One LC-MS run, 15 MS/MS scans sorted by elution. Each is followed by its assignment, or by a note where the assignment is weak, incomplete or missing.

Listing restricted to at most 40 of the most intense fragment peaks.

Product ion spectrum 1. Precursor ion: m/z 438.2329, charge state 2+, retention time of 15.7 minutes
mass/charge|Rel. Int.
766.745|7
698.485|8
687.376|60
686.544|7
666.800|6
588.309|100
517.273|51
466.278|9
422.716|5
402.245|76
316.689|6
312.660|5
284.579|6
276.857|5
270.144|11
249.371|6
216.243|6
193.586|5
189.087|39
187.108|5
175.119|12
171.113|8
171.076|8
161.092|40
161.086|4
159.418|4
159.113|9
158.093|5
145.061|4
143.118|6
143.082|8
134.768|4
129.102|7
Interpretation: TSVADGVAR, probability 99%
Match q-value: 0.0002
Organism: Candidatus Thiodictyon
Residues the ladder does not order: T1-S2, G6-A8
What each peak is:
internal VA-CO: 143.118
y(1)-NH3: 158.093
internal SV-CO: 159.113
a(2): 161.092
b(2)-H2O: 171.076
internal VA: 171.113
y(1): 175.119
internal SV: 187.108
b(2): 189.087
b(3)-H2O: 270.144
y(4): 402.245
y(5): 517.273
y(6): 588.309
y(7): 687.376

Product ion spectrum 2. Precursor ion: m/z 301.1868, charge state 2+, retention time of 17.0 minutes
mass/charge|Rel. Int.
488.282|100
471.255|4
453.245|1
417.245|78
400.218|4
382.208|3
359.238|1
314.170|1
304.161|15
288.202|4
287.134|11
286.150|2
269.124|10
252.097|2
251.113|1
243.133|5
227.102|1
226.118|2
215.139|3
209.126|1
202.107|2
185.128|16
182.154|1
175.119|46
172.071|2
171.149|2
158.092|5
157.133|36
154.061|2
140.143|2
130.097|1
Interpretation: LAAAGAK, probability 60%; alternatively none of these, probability 40%
What each peak is:
a(2): 157.133
b(2): 185.128
y(5)++: 209.126
y(5)-NH3: 400.218
y(5): 417.245
y(6)-NH3: 471.255
y(6): 488.282

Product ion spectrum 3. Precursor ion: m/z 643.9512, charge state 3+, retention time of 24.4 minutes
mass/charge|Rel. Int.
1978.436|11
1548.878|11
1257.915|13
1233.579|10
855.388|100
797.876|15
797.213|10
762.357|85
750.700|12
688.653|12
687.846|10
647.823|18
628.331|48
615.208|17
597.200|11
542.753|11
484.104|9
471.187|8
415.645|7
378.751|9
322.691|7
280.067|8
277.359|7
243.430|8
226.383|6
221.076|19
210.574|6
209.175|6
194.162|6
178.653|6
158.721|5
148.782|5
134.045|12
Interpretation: TGEERERPEPLGGDADSD, probability 90%
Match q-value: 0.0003
Organism: Candidatus Thiodictyon
Residues the ladder does not order: T1-E9, P10-L11, G12-D14
What each peak is:
y(1): 134.045
y(2): 221.076
b(9)++: 542.753
b(11)++: 647.823
b(14)++: 762.357
b(15)++: 797.876
b(16)++: 855.388

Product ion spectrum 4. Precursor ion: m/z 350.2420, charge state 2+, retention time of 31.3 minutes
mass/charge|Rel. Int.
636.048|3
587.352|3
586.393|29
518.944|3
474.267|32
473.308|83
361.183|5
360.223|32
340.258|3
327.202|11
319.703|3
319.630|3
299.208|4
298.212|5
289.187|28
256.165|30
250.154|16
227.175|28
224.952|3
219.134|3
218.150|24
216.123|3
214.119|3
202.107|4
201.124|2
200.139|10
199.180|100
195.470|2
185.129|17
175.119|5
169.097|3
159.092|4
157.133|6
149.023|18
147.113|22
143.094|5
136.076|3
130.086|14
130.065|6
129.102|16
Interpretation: LLLAAAK, probability 99%
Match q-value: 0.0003
Organism: Candidatus Thiodictyon
Residues the ladder does not order: none
What each peak is:
y(1)-H2O: 129.102
y(1)-NH3: 130.086
y(1): 147.113
internal LA-CO: 157.133
internal LA: 185.129
a(2): 199.180
y(2)-H2O: 200.139
y(2)-NH3: 201.124
internal AAA: 214.119
y(2): 218.150
b(2): 227.175
internal LAA: 256.165
y(3): 289.187
internal LLA: 298.212
internal LAAA: 327.202
b(3): 340.258
y(4): 360.223
y(5): 473.308
y(6): 586.393

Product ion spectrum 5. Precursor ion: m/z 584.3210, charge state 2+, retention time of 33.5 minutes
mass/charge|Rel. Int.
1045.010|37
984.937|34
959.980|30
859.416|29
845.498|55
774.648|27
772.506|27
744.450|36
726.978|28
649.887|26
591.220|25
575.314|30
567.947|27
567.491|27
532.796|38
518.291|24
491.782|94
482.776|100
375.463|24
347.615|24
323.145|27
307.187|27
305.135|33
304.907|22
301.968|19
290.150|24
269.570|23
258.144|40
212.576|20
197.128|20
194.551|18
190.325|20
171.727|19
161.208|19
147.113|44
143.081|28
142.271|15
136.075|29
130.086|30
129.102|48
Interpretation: NAHTLLELEK, probability 99%
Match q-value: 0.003
Organism: Candidatus Thiodictyon
Residues the ladder does not order: N1-A2, L5-E9
What each peak is:
y(1)-H2O: 129.102
y(1)-NH3: 130.086
y(1): 147.113
y(2)-H2O: 258.144
b(3)-H2O: 305.135
b(3): 323.145
y(8)-H2O++: 482.776
y(8)++: 491.782
precursor-H2O++: 575.314
y(6): 744.450
y(7): 845.498

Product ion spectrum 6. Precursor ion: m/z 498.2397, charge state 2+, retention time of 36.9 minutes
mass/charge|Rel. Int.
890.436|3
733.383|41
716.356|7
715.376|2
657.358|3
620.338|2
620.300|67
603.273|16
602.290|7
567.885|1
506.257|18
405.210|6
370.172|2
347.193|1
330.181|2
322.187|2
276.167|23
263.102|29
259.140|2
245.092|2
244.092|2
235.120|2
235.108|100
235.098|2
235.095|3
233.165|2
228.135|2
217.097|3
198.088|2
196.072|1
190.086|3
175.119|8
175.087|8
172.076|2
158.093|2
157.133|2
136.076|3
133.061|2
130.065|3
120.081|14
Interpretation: DFINTETR, probability 90%
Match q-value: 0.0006
Organism: Candidatus Thiodictyon
Residues the ladder does not order: D1-F2
What each peak is:
imm(F): 120.081
y(1)-NH3: 158.093
y(1): 175.119
internal IN: 228.135
a(2): 235.108
b(2)-H2O: 245.092
y(2)-NH3: 259.140
b(2): 263.102
y(2): 276.167
y(3): 405.210
y(4): 506.257
y(5)-H2O: 602.290
y(5)-NH3: 603.273
y(5): 620.300
y(6)-H2O: 715.376
y(6)-NH3: 716.356
y(6): 733.383

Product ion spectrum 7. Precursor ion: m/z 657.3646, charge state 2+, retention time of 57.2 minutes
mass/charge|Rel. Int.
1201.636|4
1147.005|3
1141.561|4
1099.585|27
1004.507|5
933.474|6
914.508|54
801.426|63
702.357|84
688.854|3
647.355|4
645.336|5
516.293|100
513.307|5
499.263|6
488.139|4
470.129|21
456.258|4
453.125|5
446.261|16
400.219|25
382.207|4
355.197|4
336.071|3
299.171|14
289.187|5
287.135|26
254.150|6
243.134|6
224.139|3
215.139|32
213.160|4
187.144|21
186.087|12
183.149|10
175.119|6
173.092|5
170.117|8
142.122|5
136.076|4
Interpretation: ITGQLVGEPPFR, probability 99%
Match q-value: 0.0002
Organism: Candidatus Thiodictyon
Residues the ladder does not order: I1-T2, G3-Q4, P9-F11
What each peak is:
y(1): 175.119
internal GQ: 186.087
a(2): 187.144
internal LV: 213.160
b(2): 215.139
b(3)-H2O: 254.150
internal TGQ: 287.135
internal GQL: 299.171
b(4)-H2O: 382.207
b(4): 400.219
y(4)-NH3: 499.263
b(5): 513.307
y(4): 516.293
y(5): 645.336
y(6): 702.357
y(7): 801.426
y(8): 914.508
y(10): 1099.585

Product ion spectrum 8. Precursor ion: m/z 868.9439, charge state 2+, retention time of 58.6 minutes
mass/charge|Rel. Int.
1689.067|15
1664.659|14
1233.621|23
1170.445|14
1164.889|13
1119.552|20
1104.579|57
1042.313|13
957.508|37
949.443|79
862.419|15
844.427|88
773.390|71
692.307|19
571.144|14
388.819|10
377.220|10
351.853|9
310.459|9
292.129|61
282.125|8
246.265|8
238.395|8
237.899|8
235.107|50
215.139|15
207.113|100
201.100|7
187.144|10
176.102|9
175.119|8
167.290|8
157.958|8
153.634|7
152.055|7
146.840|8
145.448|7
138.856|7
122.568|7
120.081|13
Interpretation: TLTSTEFIAGGVAQGER, probability 90%
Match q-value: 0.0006
Organism: Candidatus Thiodictyon
Residues the ladder does not order: T1-L2, T3-T5, G10-E16
What each peak is:
imm(F): 120.081
y(1): 175.119
a(2): 187.144
b(2): 215.139
y(8): 773.390
y(9): 844.427
y(10): 957.508
y(11): 1104.579
y(12): 1233.621

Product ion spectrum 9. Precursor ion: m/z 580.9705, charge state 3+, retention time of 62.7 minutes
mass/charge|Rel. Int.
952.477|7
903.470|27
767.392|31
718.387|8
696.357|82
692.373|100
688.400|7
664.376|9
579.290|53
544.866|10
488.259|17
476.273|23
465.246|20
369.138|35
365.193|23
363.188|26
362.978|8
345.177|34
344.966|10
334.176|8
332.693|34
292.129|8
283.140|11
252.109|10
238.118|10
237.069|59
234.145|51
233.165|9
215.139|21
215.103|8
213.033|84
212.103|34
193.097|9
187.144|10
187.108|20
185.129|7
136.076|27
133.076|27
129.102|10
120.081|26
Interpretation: DVIHNLPNAAGYIESK, probability 99%
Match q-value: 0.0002
Organism: Candidatus Thiodictyon
Residues the ladder does not order: D1-V2, I3-H4, G11-Y12, S15-K16
What each peak is:
y(1)-H2O: 129.102
imm(Y): 136.076
a(2): 187.108
internal PN: 212.103
b(2): 215.103
y(2): 234.145
internal HN: 252.109
internal PNA: 283.140
internal AGY: 292.129
internal GYI: 334.176
y(3)-H2O: 345.177
y(3): 363.188
internal IHN: 365.193
b(4): 465.246
y(4): 476.273
b(5): 579.290
a(6): 664.376
b(6): 692.373
y(6): 696.357
y(7): 767.392
b(8): 903.470
y(9): 952.477

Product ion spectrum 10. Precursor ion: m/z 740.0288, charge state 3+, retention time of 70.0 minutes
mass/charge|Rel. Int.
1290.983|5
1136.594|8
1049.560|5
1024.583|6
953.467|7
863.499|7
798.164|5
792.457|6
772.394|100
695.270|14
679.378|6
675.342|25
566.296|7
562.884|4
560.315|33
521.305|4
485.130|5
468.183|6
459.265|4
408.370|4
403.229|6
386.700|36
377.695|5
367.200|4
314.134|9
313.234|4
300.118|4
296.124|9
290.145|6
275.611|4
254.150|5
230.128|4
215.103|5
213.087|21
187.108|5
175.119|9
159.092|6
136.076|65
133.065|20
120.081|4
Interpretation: LGLTATYYSPDTYPDTVNAR, probability 90%
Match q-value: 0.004
Organism: Candidatus Thiodictyon
Residues the ladder does not order: L1-Y13, V17-A19
What each peak is:
imm(Y): 136.076
y(1): 175.119
internal PD: 213.087
internal PDT-H2O: 296.124
internal SPD: 300.118
internal PDT: 314.134
y(7)-H2O++: 377.695
y(7)++: 386.700
y(4): 459.265
y(5): 560.315
y(6): 675.342
y(7): 772.394

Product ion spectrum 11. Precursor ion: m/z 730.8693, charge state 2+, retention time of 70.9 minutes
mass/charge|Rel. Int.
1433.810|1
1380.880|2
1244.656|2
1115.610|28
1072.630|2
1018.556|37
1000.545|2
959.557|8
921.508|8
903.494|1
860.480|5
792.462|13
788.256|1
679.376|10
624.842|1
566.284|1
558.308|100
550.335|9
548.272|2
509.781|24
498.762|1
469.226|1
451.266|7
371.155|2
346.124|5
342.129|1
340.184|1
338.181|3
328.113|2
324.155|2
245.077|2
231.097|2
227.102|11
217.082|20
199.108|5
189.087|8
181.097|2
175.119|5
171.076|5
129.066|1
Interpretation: TDEPPELEVLYR, probability 99%
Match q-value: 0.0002
Organism: Candidatus Thiodictyon
Residues the ladder does not order: T1-D2
What each peak is:
y(1): 175.119
a(2): 189.087
internal EP-CO: 199.108
b(2): 217.082
internal EP: 227.102
internal DE: 245.077
internal EPP: 324.155
b(3)-H2O: 328.113
y(2): 338.181
internal PEL: 340.184
internal DEP: 342.129
b(3): 346.124
y(3): 451.266
internal PELE: 469.226
y(8)++: 509.781
y(4): 550.335
y(9)++: 558.308
internal PPELE: 566.284
y(5): 679.376
y(6): 792.462
y(7)-H2O: 903.494
y(7): 921.508
y(8)-H2O: 1000.545
y(8): 1018.556
y(9): 1115.610
y(10): 1244.656

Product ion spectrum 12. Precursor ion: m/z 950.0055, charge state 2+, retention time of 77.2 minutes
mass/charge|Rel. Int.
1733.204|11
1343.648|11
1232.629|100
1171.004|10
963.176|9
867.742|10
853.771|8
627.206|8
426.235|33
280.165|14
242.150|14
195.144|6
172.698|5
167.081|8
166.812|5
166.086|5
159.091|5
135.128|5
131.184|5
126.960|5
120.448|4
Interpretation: LQPSLQPSTSADALLAMR, probability 60%; alternatively none of these, probability 40%
What each peak is:
b(2): 242.150
b(4): 426.235
y(12): 1232.629
y(13)-NH3: 1343.648

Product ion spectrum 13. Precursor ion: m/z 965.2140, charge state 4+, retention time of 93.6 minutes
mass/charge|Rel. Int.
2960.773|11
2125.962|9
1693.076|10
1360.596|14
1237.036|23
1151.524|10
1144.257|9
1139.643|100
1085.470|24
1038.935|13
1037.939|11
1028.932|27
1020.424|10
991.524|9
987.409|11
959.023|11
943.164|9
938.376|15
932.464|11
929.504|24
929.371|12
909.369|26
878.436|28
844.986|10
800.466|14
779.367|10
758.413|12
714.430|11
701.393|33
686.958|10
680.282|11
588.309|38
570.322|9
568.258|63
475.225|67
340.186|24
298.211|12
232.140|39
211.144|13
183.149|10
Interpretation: EAM(+15.99)TASEHEVHDATYEGVTILDGVM(+15.99)PLEVLLGADGR, probability 90%
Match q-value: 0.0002
Organism: Candidatus Thiodictyon
Residues the ladder does not order: E1-M3, T4-E16, G17-V18, I20-G23, V24-M25, P26-L27, G32-D34, G35-R36
What each peak is:
internal PL-CO: 183.149
internal PL: 211.144
y(2): 232.140
internal PLE: 340.186
y(5): 475.225
y(11)++: 570.322
y(6): 588.309
y(7): 701.393
y(8): 800.466
y(33)++++: 878.436
b(16)++: 909.369
y(9): 929.504
b(18)++: 987.409
b(19)-H2O++: 1028.932
b(19)++: 1037.939
b(20)-H2O++: 1085.470
y(11): 1139.643
b(23)++: 1237.036

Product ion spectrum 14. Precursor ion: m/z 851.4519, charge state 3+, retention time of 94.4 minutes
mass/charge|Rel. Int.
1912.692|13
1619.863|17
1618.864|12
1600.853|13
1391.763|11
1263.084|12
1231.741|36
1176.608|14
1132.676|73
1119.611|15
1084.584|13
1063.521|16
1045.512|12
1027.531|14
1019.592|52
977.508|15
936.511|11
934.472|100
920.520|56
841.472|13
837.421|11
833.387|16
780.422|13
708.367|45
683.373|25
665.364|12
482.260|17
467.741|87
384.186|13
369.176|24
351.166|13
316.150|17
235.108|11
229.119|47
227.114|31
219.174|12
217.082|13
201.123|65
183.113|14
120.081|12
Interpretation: EVASLVELVADHLIEPPAAATAGAHA, probability 90%
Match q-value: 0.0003
Organism: Candidatus Thiodictyon
Residues the ladder does not order: E1-V2, A3-V6, E7-L8, V9-L13, P17-A24, H25-A26
What each peak is:
a(2): 201.123
y(2): 227.114
b(2): 229.119
b(4)-H2O: 369.176
y(11)++: 467.741
b(5)-H2O: 482.260
y(10): 837.421
b(8): 841.472
y(11): 934.472
y(20)++: 977.508
y(12)-H2O: 1045.512
y(12): 1063.521
y(13): 1176.608
b(15)-H2O: 1600.853
b(15): 1618.864
b(15) iso1: 1619.863

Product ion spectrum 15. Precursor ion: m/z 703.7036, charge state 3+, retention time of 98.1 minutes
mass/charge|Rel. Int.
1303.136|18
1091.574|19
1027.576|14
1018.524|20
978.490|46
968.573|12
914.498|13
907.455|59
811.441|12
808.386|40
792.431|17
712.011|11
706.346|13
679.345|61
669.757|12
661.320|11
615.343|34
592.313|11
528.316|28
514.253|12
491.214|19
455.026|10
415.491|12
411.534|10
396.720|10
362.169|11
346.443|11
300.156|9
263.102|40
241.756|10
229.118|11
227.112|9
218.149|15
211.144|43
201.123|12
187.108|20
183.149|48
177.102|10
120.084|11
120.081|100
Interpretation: FDVEIGFPIIADLSM(+15.99)QVAK, probability 99%
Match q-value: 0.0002
Organism: Candidatus Thiodictyon
Residues the ladder does not order: F1-D2, I5-G6, P8-I9, M15-V17, A18-K19
What each peak is:
imm(F): 120.081
internal PI-CO: 183.149
y(2)-NH3: 201.123
internal PI: 211.144
y(2): 218.149
internal VE: 229.118
b(2): 263.102
internal EIG: 300.156
b(3): 362.169
y(7)++: 396.720
b(4): 491.214
y(5)-CH4SO: 528.316
y(5): 592.313
y(6)-CH4SO: 615.343
b(6): 661.320
y(6): 679.345
y(7): 792.431
b(7): 808.386
y(8): 907.455
y(9)-CH4SO: 914.498
y(9): 978.490
b(9): 1018.524
y(10)-CH4SO: 1027.576
y(10): 1091.574

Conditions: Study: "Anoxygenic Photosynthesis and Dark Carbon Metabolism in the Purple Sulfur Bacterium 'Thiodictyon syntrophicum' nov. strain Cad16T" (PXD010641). The sample derives from Candidatus Thiodictyon syntrophicum str. Cad16. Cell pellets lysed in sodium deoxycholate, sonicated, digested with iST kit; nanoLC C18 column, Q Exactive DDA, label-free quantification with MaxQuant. Recorded for this sample: strain: Cad16T; genome: GCA_002813775.1; material: cells from in situ dialysis bag culture; medium: autotrophic Pfennig's medium II; setting: Lake Cadagno chemocline, in situ. The digest was prepared with trypsin. How were the spectra acquired? On Q Exactive, using HCD.